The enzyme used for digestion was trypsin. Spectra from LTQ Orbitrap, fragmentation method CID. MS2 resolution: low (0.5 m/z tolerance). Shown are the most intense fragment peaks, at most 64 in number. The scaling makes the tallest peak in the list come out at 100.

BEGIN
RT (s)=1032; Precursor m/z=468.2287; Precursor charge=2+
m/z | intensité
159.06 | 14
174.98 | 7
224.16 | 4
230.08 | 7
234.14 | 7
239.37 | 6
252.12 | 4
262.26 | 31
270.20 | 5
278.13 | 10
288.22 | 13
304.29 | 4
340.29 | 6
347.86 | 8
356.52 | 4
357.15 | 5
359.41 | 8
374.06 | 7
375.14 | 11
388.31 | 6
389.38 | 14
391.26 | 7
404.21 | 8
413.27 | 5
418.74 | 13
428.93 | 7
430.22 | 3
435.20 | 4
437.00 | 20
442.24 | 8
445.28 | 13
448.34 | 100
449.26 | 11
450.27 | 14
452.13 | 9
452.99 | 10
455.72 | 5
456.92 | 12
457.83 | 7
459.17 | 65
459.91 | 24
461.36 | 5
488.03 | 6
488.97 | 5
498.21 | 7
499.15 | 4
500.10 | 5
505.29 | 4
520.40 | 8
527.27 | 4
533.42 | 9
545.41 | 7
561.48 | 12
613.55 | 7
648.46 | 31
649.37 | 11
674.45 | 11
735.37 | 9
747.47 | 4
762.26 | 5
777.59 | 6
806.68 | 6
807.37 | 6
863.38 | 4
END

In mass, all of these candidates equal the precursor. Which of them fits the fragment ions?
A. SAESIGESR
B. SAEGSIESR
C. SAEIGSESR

A

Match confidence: 0.99
Peak identities:
262.26: y2 +SR
391.26: y3 +E
448.34: y4 +G
561.48: y5 +I
648.46: y6 +S
777.59: y7 +E
389.38: y7^2
159.06: b2 +SA
288.22: b3 +E
375.14: b4 +S
545.41: b6 +IG
674.45: b7 +E
430.22: y4-H2O
270.20: b3-H2O
357.15: b4-H2O
527.27: b6-H2O
459.17: p-H2O^2
449.26: y4+i
649.37: y6+i